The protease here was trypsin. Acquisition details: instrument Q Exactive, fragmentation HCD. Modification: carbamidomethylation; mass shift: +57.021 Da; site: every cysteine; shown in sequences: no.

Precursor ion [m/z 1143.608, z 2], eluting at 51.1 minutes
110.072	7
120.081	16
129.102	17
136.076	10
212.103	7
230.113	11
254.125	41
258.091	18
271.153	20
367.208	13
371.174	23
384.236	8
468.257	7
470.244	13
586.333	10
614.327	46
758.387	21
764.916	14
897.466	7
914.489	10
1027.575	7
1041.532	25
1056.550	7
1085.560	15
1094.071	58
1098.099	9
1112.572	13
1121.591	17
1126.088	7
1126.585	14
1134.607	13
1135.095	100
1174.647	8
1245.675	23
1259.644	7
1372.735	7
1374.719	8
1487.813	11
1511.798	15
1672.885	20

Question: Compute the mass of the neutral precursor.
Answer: 2285.201 Da, i.e. (m/z − 1.00728) × 2.

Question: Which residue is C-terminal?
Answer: It is valine (V).

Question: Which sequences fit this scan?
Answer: NRLTEGQLEAFLRPCIVNGV
Confidence: confident

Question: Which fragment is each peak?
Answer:
- 1135.095: prec-NH3++
- 614.327: b5
- 254.125: b2-NH3
- 1041.532: b9
- 1245.675: y11
- 371.174: PCI internal
- 758.387: y7
- 1672.885: y15
- 271.153: b2
- 258.091: PC internal
- 120.081: F immonium
- 1511.798: b13-NH3
- 764.916: b13++
- 1112.572: b10
- 470.244: PCIV internal
- 1134.607: prec-H2O++
- 367.208: b3-NH3
- 1487.813: y13
- 914.489: y8
- 586.333: a5
- 384.236: b3
- 1174.647: y10
- 1374.719: y12
- 1056.550: b18++
- 1027.575: y9
- 1372.735: b12
- 897.466: y8-NH3
- 468.257: b4-NH3
- 1259.644: b11

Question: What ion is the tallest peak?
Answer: Ion: prec-NH3++. m/z: 1135.095. Corresponds to the whole peptide after loss of ammonia.

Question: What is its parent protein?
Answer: Uncharacterized protein (BOX15_Mlig031165g1, A0A267DNS2), residues 24 to 43.

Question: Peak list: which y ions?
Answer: y7, y8, y9, y10, y11, y12, y13 and y15.